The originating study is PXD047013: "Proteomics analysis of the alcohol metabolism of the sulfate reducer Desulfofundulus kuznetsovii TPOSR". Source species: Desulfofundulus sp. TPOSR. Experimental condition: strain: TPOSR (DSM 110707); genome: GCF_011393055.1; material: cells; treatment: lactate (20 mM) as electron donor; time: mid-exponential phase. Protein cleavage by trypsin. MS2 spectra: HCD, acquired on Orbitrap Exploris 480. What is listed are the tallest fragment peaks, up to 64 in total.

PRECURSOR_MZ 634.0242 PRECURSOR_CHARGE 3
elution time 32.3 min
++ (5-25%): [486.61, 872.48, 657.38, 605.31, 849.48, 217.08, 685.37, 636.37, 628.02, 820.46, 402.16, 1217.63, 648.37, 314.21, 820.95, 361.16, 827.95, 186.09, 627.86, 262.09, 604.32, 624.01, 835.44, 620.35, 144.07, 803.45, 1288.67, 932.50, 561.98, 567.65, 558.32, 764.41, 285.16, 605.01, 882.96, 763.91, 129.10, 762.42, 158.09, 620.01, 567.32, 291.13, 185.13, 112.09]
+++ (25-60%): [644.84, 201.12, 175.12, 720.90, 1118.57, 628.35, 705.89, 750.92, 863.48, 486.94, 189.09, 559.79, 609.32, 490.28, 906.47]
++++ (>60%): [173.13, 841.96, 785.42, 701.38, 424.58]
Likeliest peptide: SLLEADRVALARDLMAR
Probability correct: 99%
Molecular formula: C80H142N26O25S | Intensity explained: 48% | Bond coverage: 10 of 16 | Protein: Phosphoglycerate kinase (pgk, A0A1M6C497) | Protein positions: 236-252 | Precursor neutral mass: 1899.051 Da
Fragment ions: 173.13 a2, 841.96 y15-NH3²⁺, 785.42 b7, 201.12 b2, 175.12 y1, 720.90 y13-NH3²⁺, 628.35 precursor-NH3³⁺, 705.89 b13²⁺, 863.48 b16²⁺, 490.28 y4, 605.31 y5, 685.37 y12-NH3²⁺, 636.37 y11²⁺, 628.02 precursor-H2O³⁺, 648.37 b12²⁺, 314.21 b3, 827.95 b15²⁺, 627.86 y11-NH3²⁺, 567.65 y15³⁺ isotope, 558.32 y10²⁺, 605.01 y16³⁺, 762.42 b14²⁺, 158.09 y1-NH3, 567.32 y15³⁺, 185.13 internal-AL, 112.09 imm(R-NH3)
Likely interfering peptide: DTGQVLAVGEEAKQMIGR/3 at m/z 634.67, with 217.08 b2, 402.16 b4, 932.50 y8, 1118.57 y10, 1217.63 y11, 1288.67 y12